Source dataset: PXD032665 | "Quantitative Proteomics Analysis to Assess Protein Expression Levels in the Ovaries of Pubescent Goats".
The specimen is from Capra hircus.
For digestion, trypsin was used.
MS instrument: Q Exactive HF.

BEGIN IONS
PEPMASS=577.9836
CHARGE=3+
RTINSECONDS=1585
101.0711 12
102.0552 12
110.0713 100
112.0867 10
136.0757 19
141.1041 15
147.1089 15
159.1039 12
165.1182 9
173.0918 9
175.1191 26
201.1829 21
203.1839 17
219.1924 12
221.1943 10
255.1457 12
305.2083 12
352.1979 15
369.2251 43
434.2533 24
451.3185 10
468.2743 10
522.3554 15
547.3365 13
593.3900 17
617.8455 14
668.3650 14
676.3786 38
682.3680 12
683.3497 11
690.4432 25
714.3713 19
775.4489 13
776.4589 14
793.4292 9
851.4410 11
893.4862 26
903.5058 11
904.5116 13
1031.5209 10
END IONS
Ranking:
  (+304.21)-YNTRPLGQEPPR (99%)
Modified residues: an iTRAQ 8-plex tag on the N-terminus
Formula: C69[13C]7H122N23[15N]O22
Theoretical neutral mass: 1730.9371 Da
Error: -4.7 ppm
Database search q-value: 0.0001
Source protein: Latent-transforming growth factor beta-binding protein 4 (LTBP4, A0A452F3W0)
Protein positions: 455-466
Species: Capra hircus
Observed mass: 1730.929 Da
Stretches of unproven order: N2-R4, P5-L6, G7-Q8
Peak annotations: {"101.07": "immonium Q", "102.06": "immonium E", "112.09": "immonium R-NH3", "136.08": "immonium Y", "175.12": "y1", "255.15": "y2-NH3", "352.20": "y3-NH3", "369.23": "y3", "468.27": "b1", "617.85": "b8^2+", "682.37": "b9^2+", "683.35": "y6", "893.49": "y8"}